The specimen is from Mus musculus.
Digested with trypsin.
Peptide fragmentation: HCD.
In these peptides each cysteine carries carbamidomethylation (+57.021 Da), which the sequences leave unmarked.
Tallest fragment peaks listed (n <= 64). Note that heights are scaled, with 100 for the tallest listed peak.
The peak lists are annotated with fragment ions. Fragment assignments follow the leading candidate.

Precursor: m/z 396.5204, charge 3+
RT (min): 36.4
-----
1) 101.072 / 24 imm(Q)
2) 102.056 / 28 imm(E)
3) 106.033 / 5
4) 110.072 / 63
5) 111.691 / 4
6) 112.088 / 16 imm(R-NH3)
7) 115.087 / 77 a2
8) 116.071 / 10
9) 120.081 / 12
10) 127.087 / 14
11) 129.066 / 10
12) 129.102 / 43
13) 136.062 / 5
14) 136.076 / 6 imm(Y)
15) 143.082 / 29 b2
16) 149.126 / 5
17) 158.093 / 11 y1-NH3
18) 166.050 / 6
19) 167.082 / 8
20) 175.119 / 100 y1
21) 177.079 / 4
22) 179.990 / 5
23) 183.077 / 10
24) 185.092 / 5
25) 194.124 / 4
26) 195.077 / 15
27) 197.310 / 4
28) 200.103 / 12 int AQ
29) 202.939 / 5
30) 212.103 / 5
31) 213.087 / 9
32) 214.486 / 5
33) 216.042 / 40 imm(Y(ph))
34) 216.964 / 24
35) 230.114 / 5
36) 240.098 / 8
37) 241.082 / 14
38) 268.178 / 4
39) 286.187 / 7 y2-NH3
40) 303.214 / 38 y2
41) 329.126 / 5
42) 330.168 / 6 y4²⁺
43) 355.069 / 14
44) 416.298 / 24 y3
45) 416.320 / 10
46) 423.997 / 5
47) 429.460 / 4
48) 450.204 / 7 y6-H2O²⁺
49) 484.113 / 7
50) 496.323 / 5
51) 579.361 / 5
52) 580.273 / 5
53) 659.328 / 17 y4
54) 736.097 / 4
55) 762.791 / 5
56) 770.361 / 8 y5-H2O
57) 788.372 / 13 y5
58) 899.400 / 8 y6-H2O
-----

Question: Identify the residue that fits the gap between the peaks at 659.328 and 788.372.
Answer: Gap 129.044: glutamate (E), residue mass 129.043.

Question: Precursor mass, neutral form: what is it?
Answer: It is 1186.539 Da, since (m/z − 1.00728) × 3 gives that value.

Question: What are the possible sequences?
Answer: AAQEEY[Phospho]IKR (0.99)

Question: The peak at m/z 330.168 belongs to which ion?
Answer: m/z 330.168 is y4²⁺: the last 4 residues (YIKR), charge 2+.